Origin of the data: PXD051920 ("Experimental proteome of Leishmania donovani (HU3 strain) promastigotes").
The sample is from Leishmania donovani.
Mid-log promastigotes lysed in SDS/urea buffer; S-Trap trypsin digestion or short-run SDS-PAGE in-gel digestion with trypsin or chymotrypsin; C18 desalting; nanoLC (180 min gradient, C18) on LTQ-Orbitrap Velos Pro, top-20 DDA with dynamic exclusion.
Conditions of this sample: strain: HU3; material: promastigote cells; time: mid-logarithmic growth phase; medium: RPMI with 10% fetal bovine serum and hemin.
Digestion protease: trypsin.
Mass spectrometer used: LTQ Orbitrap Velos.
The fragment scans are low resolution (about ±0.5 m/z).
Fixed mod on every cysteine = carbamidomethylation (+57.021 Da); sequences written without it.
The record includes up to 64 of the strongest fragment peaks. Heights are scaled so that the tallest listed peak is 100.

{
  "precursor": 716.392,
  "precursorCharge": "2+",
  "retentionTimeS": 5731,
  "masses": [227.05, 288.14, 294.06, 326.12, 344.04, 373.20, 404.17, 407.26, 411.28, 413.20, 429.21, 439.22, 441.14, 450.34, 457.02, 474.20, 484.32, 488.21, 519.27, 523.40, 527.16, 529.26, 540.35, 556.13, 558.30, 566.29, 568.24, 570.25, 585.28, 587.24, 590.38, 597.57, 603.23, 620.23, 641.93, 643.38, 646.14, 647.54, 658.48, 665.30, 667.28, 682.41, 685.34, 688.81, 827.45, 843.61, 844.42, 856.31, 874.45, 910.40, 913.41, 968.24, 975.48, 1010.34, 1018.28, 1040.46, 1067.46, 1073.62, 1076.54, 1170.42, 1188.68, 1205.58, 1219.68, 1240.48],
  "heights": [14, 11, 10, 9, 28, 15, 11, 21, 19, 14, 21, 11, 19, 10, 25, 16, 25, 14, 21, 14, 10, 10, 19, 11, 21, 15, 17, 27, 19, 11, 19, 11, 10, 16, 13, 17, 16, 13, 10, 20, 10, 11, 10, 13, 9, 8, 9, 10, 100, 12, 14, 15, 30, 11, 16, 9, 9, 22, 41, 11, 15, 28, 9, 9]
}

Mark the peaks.
y4 = 404.17; y5 +D = 519.27; y6 +A = 590.38; y9 +GLN = 874.45; y10 +T = 975.48; y10^2 = 488.21; y11 +T = 1076.54; y12 +E = 1205.58; b2 +LI = 227.05; b5 +ETT = 558.30; b9 = 913.41; b4-18 = 439.22; b5-18 = 540.35; b11-18 = 1067.46; a4 = 429.21; a6 = 587.24

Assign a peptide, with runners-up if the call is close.
LIETTGLNADGSIK, 99%

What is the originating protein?
Eukaryotic translation initiation factor 3 subunit E (CGC20_12920, A0A504X093), residues 37 to 50 (shared; other genes: 2).

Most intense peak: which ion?
What appears at m/z 874.45 is y9, namely the last 9 residues (GLNADGSIK), charge 1+.

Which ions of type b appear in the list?
b2, b5 and b9.

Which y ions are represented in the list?
y4, y5, y6, y9, y10, y11 and y12.